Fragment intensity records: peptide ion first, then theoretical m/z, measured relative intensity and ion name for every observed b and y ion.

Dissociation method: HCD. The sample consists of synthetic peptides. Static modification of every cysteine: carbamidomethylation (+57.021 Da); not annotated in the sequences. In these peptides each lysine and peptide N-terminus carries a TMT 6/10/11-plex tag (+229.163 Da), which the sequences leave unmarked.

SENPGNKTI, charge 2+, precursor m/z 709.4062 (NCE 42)
233.150	5	y2
317.202	40	b1
446.245	75	b2
560.288	100	b3
590.407	22	y3
593.335	17	b7^2+
643.859	13	b8^2+
657.341	10	b4
704.450	18	y4
714.362	12	b5
761.472	14	y5
828.405	27	b6
858.525	90	y6
972.568	14	y7
1101.610	11	y8

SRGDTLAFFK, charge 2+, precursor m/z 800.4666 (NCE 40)
317.202	13	b1
373.703	2	b5^2+
376.276	76	y1
430.245	2	b6^2+
465.764	9	b7^2+
473.303	33	b2
523.344	44	y2
530.325	13	b3
539.298	5	b8^2+
612.832	2	b9^2+
642.369	5	y9^2+
645.352	100	b4
670.413	33	y3
741.450	29	y4
746.399	8	b5
854.534	13	y5
859.484	10	b6
930.521	18	b7
955.581	36	y6
1070.608	4	y7
1077.589	15	b8
1127.630	14	y8
1224.657	16	b9

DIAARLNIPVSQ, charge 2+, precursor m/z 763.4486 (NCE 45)
147.076	22	y1
234.108	46	y2
345.197	100	b1
430.230	15	y4
435.274	7	b6^2+
458.281	40	b2
492.295	43	b7^2+
529.318	68	b3
548.837	4	b8^2+
597.364	10	b9^2+
600.355	37	b4
756.457	5	b5
869.541	3	b6
983.584	12	b7
1181.700	14	y11

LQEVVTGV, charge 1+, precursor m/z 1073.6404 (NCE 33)
276.155	2	y3
343.254	27	b1
471.313	29	b2
600.355	96	b3
699.424	100	b4
798.492	68	b5
899.540	26	b6
956.561	9	b7

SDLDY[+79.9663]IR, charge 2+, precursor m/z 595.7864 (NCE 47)
175.119	100	y1
288.203	12	y2
317.202	12	b1
432.229	67	b2
531.233	38	y3
545.313	17	b3
646.260	5	y4
660.340	95	b4
759.344	18	y5
874.371	2	y6
903.370	4	b5

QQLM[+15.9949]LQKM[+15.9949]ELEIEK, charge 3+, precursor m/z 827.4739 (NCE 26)
358.229	50	b1
376.276	50	y1
618.402	50	y3
747.445	100	y4

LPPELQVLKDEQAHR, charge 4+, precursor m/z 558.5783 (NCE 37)
175.119	19	y1
312.178	3	y2
343.254	85	b1
383.215	6	y3
409.233	3	y8^3+
440.307	13	b2
442.256	1	y9^3+
511.274	12	y4
556.804	24	y7^2+
613.346	55	y8^2+
640.316	16	y5
662.880	56	y9^2+
666.402	100	b4
726.910	29	y10^2+
755.343	9	y6
779.486	18	b5
783.452	11	y11^2+
847.973	2	y12^2+
907.545	9	b6
1225.685	1	y8

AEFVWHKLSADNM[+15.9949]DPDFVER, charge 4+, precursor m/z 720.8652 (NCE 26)
175.119	9	y1
304.162	4	y2
381.693	27	y6^2+
403.230	5	y3
430.250	2	b2
439.206	4	y7^2+
452.932	28	b7^3+
490.627	16	b8^3+
500.266	10	b6^2+
512.724	2	y8^2+
519.638	16	b9^3+
543.317	7	b10^3+
550.298	16	y4
569.745	1	y9^2+
577.318	6	b3
581.659	32	b11^3+
619.674	21	b12^3+
627.259	1	y10^2+
665.325	6	y5
668.685	28	b13^3+
673.665	6	y15^3+
676.387	17	b4
678.895	6	b7^2+
707.028	100	b14^3+
735.437	5	b8^2+
735.691	4	y16^3+
762.378	69	y6
777.721	7	b16^3+
778.953	2	b9^2+
814.472	4	b10^2+
817.737	1	y18^3+
826.744	2	b17^3+
862.466	9	b5
871.985	7	b11^2+
877.405	15	y7
929.007	6	b12^2+
941.464	7	y14^2+
1002.524	1	b13^2+
1009.994	5	y15^2+
1024.440	2	y8
1060.038	6	b14^2+
1103.033	1	y16^2+
1138.483	4	y9
1253.510	1	y10
1324.547	1	y11

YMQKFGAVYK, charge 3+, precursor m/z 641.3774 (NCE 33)
376.276	98	y1
393.234	53	b1
505.299	65	b4^2+
524.274	28	b2
539.339	82	y2
578.833	66	b5^2+
607.344	41	b6^2+
635.900	33	y7^2+
638.407	48	y3
642.862	100	b7^2+
652.333	14	b3
692.397	84	b8^2+
699.929	20	y8^2+
709.445	24	y4
765.449	69	y9^2+
766.466	69	y5
773.928	43	b9^2+
913.534	27	y6

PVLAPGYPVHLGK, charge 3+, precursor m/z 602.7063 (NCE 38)
342.224	61	y4^2+
376.276	11	y1
391.758	3	y5^2+
426.291	17	b2
433.297	100	y2
440.284	14	y6^2+
521.816	2	y7^2+
539.375	30	b3
546.381	67	y3
598.853	5	y9^2+
610.413	62	b4
630.869	4	b10^2+
634.372	1	y10^2+
683.440	28	y4
707.465	1	b5
764.487	28	b6
782.509	6	y5
879.561	8	y6
927.550	25	b7
1123.671	9	b9
1196.699	3	y9

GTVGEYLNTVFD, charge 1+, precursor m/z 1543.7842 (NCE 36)
287.192	12	b1
388.239	40	b2
487.308	33	b3
544.329	28	b4
673.372	100	b5
836.435	65	b6
949.519	32	b7
1063.562	32	b8
1164.610	9	b9

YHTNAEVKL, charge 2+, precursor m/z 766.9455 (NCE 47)
393.234	100	b1
489.360	38	y2
502.303	34	y7^2+
530.292	44	b2
588.428	25	y3
631.340	16	b3
717.471	7	y4
745.383	28	b4
816.420	15	b5
902.551	11	y6
945.463	25	b6
1003.599	10	y7